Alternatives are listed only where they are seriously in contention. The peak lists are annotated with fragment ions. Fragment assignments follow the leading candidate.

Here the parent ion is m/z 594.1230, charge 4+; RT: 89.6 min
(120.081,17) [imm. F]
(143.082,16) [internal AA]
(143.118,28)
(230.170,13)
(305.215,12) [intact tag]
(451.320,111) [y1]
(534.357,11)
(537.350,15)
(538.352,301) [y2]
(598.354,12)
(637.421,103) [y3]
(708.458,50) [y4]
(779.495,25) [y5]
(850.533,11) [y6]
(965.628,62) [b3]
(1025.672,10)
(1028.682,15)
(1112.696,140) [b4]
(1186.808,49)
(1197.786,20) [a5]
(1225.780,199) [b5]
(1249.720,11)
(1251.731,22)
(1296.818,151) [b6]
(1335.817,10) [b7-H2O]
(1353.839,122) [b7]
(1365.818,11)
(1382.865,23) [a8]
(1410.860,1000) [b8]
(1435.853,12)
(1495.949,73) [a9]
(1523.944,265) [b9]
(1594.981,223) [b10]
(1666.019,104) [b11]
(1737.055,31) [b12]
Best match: (tmtpro)-LK(tmtpro)DFLAGGIAAAVSK(tmtpro) (confident)
Theoretical neutral mass: 2372.4613 Da
Backbone bonds with an ion: 12 of 14
Organism: Rattus norvegicus
Neutral mass: 2372.463 Da
Cleavage: one end was not made by the enzyme
Order not shown by the fragments: L1-D3

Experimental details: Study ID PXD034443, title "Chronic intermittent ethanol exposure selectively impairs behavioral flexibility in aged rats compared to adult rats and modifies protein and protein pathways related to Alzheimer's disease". Species: Rattus norvegicus. Sample details: material: hippocampus; time: aged (70 weeks old at start); tmt mix: ethanol gavage and water gavage rats; fraction: 6. enzyme=trypsin. Tandem mass spectra were obtained on Q Exactive HF.